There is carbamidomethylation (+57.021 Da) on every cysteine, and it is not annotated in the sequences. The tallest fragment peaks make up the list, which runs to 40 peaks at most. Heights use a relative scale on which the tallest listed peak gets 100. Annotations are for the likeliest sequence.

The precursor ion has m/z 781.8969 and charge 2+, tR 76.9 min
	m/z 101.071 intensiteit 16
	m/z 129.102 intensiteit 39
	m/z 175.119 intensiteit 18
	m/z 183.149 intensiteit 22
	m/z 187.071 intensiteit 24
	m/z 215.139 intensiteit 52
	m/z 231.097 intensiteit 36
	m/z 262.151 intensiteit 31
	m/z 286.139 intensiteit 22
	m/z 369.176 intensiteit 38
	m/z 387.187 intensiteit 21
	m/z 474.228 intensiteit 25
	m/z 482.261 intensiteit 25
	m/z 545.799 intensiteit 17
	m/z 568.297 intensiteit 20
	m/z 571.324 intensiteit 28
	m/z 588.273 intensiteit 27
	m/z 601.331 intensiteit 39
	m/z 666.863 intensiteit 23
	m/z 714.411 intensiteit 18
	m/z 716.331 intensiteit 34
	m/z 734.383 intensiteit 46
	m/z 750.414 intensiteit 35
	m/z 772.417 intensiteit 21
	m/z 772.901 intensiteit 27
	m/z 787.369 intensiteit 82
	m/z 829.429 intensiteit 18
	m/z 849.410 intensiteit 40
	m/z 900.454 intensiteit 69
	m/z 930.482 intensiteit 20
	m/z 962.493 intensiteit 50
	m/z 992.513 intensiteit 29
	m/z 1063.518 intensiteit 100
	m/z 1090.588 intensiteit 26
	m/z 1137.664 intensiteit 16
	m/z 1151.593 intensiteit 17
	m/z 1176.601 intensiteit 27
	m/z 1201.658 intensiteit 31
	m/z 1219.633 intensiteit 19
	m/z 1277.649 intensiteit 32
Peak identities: 175.119 is y1; 262.151 is y2; 474.228 is y4; 588.273 is y5; 716.331 is y6; 787.369 is y7; 900.454 is y8; 1063.518 is y9; 1176.601 is y10; 1277.649 is y11; 187.071 is b2; 286.139 is b3; 387.187 is b4; 369.176 is b4-H2O; 482.261 is b5-H2O; 215.139 is TL internal; 101.071 is imm. Q
Rank 1: DAVTLYLAQNPDSR (confidence 99%)
Mass error: +3.6 ppm | Explained intensity: 50% | Bonds covered: 11 of 13 | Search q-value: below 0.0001 | Precursor neutral mass: 1561.779 Da | Order not fixed by the main ion series: D1-A2, P11-D12

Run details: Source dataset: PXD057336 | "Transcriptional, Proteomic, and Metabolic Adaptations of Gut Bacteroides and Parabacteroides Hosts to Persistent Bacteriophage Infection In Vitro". Protein digestion was performed with trypsin. How were the spectra acquired? On Orbitrap Exploris 480, using HCD.